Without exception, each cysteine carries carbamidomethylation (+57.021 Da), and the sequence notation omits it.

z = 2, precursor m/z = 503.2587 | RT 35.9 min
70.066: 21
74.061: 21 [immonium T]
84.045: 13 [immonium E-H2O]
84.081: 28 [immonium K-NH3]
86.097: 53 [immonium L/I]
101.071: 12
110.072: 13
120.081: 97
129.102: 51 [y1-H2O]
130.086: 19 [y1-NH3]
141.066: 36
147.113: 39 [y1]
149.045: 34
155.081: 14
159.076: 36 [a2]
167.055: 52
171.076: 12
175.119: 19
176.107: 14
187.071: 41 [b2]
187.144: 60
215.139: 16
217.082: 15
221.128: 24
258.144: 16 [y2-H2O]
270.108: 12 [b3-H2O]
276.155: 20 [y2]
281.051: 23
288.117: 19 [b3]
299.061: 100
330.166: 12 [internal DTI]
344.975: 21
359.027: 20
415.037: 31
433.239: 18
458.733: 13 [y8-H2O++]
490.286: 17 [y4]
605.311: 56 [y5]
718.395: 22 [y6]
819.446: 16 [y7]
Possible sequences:
  ADTIDTIEK (99%)
Mods: none
Formula: C42H72N10O18
Precursor error: +0.2 ppm
Cleavages seen: 6 of 8
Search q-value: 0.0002
Protein match: Ubiquitin carboxyl-terminal hydrolase 15 (Usp15, Q8R5H1)
Order not shown by the fragments: A1-D2, T6-I7

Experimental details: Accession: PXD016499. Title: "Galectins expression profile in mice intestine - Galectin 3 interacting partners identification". Sample source (organism): Mus musculus. Sample conditions: strain: C57BL/6; material: jejunum enterocytes. Cleaved with trypsin. The spectra were recorded with HCD fragmentation.